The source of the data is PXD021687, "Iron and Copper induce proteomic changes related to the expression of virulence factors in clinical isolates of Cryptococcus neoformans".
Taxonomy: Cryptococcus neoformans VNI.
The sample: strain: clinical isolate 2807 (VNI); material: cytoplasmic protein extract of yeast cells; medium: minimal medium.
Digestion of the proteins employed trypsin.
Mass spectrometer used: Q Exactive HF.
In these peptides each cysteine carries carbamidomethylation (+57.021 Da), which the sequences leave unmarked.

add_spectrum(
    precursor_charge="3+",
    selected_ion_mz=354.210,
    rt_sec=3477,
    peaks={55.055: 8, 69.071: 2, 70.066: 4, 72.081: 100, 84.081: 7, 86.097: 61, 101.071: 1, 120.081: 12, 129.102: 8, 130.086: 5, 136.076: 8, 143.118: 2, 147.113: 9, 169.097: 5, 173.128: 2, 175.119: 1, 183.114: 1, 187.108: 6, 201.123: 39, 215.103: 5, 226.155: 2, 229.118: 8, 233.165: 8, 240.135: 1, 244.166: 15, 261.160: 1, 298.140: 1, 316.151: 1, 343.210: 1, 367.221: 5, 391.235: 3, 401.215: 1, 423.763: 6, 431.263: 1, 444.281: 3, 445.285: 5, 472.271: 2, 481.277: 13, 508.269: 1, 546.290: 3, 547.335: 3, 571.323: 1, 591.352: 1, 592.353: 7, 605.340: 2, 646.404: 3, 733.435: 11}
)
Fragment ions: 147.113 (y1 +K), 391.235 (y3 +PF), 547.335 (y4 +R), 646.404 (y5 +V), 733.435 (y6 +S), 367.221 (y6²⁺), 423.763 (y7²⁺ +L), 481.277 (y8²⁺ +D), 215.103 (b2 +VD), 129.102 (y1-H2O), 130.086 (y1-NH3), 472.271 (y8-H2O²⁺), 187.108 (a2), 173.128 (int(LS-CO)), 183.114 (int(LS-H2O)), 201.123 (int(LS)), 229.118 (int(DL)), 298.140 (int(DLS-H2O)), 316.151 (int(DLS)), 343.210 (int(SVR)), 70.066 (immonium P), 72.081 (immonium V), 84.081 (immonium K-NH3), 86.097 (immonium L/I), 120.081 (immonium F)
Interpretation: VDLSVRPFK (0.95) or VDLSVRFPK (0.05)
The peaks leave doubt about the order of one residue pair.
Modifications: none; Formula: C49H81N13O13; Monoisotopic mass: 1059.6077 Da; Share of listed intensity explained: 80%; Backbone bonds with an ion: 7 of 8; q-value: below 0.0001; Organism: Cryptococcus neoformans; Precursor neutral mass: 1059.608 Da